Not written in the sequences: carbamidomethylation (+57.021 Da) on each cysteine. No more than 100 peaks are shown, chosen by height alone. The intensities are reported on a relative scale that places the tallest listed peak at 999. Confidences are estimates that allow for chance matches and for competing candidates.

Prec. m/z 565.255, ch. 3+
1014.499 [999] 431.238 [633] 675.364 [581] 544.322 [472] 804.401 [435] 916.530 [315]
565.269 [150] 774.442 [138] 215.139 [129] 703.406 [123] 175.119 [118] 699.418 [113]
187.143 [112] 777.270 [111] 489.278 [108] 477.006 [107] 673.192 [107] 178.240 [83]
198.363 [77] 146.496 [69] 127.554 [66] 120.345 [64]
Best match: DM(ox)NAEEALEMLANAR - 0.90
Modified residues: oxidation on M2
Molecular formula: C67H112N20O27S2
Calculated monoisotopic mass: 1692.7447 Da
Intensity explained: 46%
Protein match: Protein Gawky isoform X1 (LOC113492080, A0A7E5VA61)
Location: 760-774
Organism: Trichoplusia ni
What each peak is:
- 175.119: y(1)
- 431.238: y(4)
- 544.322: y(5)
- 675.364: y(6)
- 777.270: b(7)
- 804.401: y(7)

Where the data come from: The study's record names Spodoptera frugiperda and Trichoplusia ni. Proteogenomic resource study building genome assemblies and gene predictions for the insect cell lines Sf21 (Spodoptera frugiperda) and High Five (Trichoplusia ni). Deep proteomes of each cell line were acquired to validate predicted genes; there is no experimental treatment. The sample: strain: High Five; material: cells; extract: tryptic peptides, high pH reversed-phase prefractionated; method: MaxQuant Andromeda peak list, HCD FTMS. Digestion was done with trypsin. Multiply charged fragments may be listed at their singly charged m/z, since the data were charge-deconvoluted.